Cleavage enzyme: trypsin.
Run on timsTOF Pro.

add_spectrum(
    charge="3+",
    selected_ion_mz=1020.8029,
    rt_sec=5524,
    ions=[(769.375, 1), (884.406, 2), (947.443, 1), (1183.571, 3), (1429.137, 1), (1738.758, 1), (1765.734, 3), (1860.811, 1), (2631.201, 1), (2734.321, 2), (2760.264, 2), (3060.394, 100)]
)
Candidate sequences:
#1 SVDQGFDQHDIPYDFIWLDIEHADGK | 60%
Interpreted peaks: 769.38 y7; 884.41 y8; 1183.57 y10; 1429.14 b24(2+); 1860.81 b16-NH3; 2631.20 y22; 3060.39 precursor